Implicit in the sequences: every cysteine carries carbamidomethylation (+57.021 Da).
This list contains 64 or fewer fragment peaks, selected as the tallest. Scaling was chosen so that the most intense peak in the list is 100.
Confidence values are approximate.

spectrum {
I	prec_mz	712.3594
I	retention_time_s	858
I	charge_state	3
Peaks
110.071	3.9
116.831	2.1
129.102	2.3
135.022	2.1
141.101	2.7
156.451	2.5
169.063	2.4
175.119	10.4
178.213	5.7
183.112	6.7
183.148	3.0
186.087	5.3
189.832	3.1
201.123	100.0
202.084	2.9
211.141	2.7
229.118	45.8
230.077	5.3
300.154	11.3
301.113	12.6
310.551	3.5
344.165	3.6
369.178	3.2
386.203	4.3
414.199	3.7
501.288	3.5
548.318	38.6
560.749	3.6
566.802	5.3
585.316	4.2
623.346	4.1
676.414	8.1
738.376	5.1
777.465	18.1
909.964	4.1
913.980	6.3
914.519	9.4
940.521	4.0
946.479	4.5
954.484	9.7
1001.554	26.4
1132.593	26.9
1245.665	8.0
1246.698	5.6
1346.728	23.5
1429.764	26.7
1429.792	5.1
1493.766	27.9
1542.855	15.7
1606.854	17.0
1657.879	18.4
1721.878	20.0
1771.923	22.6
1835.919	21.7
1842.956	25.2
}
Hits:
* DLANDIM[+15.9949]TLMSHTKPYIR | 0.99
PTMs: oxidation on M7 | Molecular formula: C92H151N25O29S2 | Mass error: +0.6 ppm | Explained intensity: 86% | Cleavages seen: 14 of 17
Fragment annotation:
Imm-H 110.071
y1 175.119
internal-AN 186.087
a2 201.123
internal-ND-CO 202.084
b2 229.118
internal-ND 230.077
b3 300.154
internal-AND 301.113
a4 386.203
b4 414.199
y8++ 501.288
y4 548.318
y9++ 566.802
y10++ 623.346
y5 676.414
y12-H2O++ 738.376
y6 777.465
y7 914.519
y8 1001.554
y9 1132.593
y10 1245.665
y11 1346.728
y12-CH4SO 1429.764
y12 1493.766
y13-CH4SO 1542.855
y13 1606.854
y14-CH4SO 1657.879
y14 1721.878
y15-CH4SO 1771.923
y15 1835.919
y16-CH4SO 1842.956

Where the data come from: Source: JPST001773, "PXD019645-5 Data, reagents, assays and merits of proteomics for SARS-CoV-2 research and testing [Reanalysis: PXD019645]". Proteolysis was carried out with trypsin. Instrument: Orbitrap Fusion Lumos.